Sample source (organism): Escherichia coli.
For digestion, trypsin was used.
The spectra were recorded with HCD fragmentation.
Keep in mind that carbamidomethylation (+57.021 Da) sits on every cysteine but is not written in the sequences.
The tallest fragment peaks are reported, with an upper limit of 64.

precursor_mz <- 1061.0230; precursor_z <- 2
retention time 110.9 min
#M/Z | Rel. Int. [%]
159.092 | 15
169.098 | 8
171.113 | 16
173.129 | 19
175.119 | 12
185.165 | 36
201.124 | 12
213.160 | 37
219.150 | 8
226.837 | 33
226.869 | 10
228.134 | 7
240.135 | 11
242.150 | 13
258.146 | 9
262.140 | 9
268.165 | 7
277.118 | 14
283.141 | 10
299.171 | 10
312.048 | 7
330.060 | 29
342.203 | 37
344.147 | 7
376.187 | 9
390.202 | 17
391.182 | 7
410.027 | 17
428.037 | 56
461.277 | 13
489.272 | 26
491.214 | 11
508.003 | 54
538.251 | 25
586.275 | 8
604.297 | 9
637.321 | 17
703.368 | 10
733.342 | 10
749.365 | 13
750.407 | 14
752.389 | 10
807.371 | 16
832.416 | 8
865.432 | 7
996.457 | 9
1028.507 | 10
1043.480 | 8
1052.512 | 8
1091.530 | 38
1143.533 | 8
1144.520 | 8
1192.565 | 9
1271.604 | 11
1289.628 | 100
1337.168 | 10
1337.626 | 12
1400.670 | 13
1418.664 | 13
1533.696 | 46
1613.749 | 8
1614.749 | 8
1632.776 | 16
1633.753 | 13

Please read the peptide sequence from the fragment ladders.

The precursor has m/z 1061.0230 and charge 2+, which gives a neutral mass of 2120.031 Da.

y ions read from the C-terminal end; the starting point is water plus a proton (19.018):
y2 262.140: +243.122 = a gap that could be D + K, or R + S
y3 391.182: +129.042 = E
y4 538.251: +147.069 = F
y5 637.321: +99.070 = V
y6 750.407: +113.086 = L/I
y7 865.432: +115.025 = D
y9 1091.530: +226.098 = a gap that could be E + P
y10 1192.565: +101.035 = T
y11 1289.628: +97.063 = P
y12 1418.664: +129.036 = E
y13 1533.696: +115.032 = D
y14 1632.776: +99.080 = V
From the last y ion up to MH+: 488.26 = residues not identified by this step

b ions, from the N-terminus, starting at a proton (1.007):
b2 213.160: +212.153 = a gap that could be L/I + V
b3 342.203: +129.043 = E
b4 489.272: +147.069 = F
b6 703.368: +214.096 = a gap that could be D + V
b7 832.416: +129.048 = E

Sequence with mass gaps: [212.153 Da]EFVDEPT[226.098 Da]DLVFE[243.122 Da]. L stands for leucine or isoleucine, which have the same mass.

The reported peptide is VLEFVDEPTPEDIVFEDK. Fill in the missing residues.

212.153: VL, 212.152 by calculation
226.098: PE, 226.095 by calculation
243.122: DK, 243.122 by calculation
Its calculated mass is 2120.020 Da, and the precursor gives 2120.031.

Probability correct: 99%
Assignments: a2+ = 185.165, b2+ = 213.160, y2+ = 262.140, int. EF = 277.118, b3+ = 342.203, int. VDE = 344.147, int. EFV = 376.187, int. LEF = 390.202, y3+ = 391.182, a4+ = 461.277, b4+ = 489.272, int. EFVD = 491.214, y4+ = 538.251, y5+ = 637.321, b6+ = 703.368, y6+ = 750.407, b7+ = 832.416, y7+ = 865.432, p-NH3++ = 1052.512, y9+ = 1091.530, y10+ = 1192.565, y11+ = 1289.628, y12-H2O+ = 1400.670, y12+ = 1418.664, y13+ = 1533.696, y14-H2O+ = 1614.749, y14+ = 1632.776